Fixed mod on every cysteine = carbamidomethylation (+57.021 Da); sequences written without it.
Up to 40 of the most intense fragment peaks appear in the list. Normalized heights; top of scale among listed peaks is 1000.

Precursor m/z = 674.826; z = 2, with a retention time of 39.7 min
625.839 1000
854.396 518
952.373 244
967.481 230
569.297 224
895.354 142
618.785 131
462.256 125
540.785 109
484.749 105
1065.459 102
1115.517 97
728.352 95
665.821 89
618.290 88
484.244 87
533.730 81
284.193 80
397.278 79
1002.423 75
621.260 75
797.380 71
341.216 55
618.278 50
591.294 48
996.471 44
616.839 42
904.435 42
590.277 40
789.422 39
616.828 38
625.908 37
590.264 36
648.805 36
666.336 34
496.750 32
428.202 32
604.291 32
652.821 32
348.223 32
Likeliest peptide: LGILGS[Phospho]HEDLSK
Match confidence: 99%
Mods: phosphorylation on S6
Calculated monoisotopic mass: 1347.6435 Da
Explained intensity: 82%
Backbone bonds with an ion: 9 of 11
Residues the ladder does not order: G2-I3, S11-K12
Assigned peaks:
625.839 1000 "parent-H3PO4²⁺"
854.396 518 "y8-H3PO4"
952.373 244 "y8"
967.481 230 "y9-H3PO4"
569.297 224 "y11-H3PO4²⁺"
895.354 142 "y7"
618.785 131 "?"
462.256 125 "y4"
540.785 109 "y10-H3PO4²⁺"
484.749 105 "y9-H3PO4²⁺ 13C"
1065.459 102 "y9"
1115.517 97 "b10"
728.352 95 "y6"
665.821 89 "parent-H2O²⁺"
618.290 88 "y11²⁺"
484.244 87 "y9-H3PO4²⁺"
533.730 81 "?"
284.193 80 "b3"
397.278 79 "b4"
1002.423 75 "b9"
621.260 75 "?"
797.380 71 "y7-H3PO4"
341.216 55 "int. GILG"
618.278 50 "?"
591.294 48 "y5"
996.471 44 "?"
616.839 42 "?"
904.435 42 "b9-H3PO4"
590.277 40 "?"
789.422 39 "b8-H3PO4"
616.828 38 "?"
625.908 37 "?"
590.264 36 "?"
648.805 36 "?"
666.336 34 "?"
496.750 32 "?"
428.202 32 "?"
604.291 32 "?"
652.821 32 "?"
348.223 32 "?"

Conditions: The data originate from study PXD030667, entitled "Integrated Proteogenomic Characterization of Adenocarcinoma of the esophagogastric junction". Species sampled: Homo sapiens. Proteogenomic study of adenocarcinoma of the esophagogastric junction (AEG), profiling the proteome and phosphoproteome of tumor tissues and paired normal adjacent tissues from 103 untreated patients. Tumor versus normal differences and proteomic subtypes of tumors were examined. Protease: trypsin. Which instrument? autoflex.